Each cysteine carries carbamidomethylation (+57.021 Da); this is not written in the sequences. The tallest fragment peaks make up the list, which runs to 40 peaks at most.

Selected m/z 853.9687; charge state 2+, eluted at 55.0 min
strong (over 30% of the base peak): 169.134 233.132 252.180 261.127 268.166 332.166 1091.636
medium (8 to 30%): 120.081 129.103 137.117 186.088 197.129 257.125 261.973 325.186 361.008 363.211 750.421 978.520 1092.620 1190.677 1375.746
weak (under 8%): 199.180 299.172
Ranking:
1) M[Oxidation]IAGQVLDINLAAEPK[Label:13C(6)15N(2)] | highly likely, 90%
Theoretical neutral mass: 1705.9164 Da
Precursor error: +3.8 ppm
Cleavages seen: 7 of 15
From protein: Heterogeneous nuclear ribonucleoproteins C1/C2 (HNRNPC, P07910)
Protein positions: 74-89
Residues whose order the peaks leave open: M1-I2, G4-Q5, D8-I9, N10-E14, P15-K16
Interpreted peaks: y2 at 252.180 | y7 at 750.421 | y9 at 978.520 | y10 at 1091.636 | y11 at 1190.677 | y13 at 1375.746 | b2 at 261.127 | b3 at 332.166 | y1-H2O at 137.117 | y3-H2O at 363.211 | b2-CH4SO at 197.129 | b3-CH4SO at 268.166 | b4-CH4SO at 325.186 | a2 at 233.132 | int(GQ) at 186.088 | int(AGQ) at 257.125 | int(NLA) at 299.172

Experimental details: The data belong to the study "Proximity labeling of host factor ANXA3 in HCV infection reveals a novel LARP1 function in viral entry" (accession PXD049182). Digested with trypsin. The measurements used Q Exactive as the mass spectrometer and HCD for fragmentation.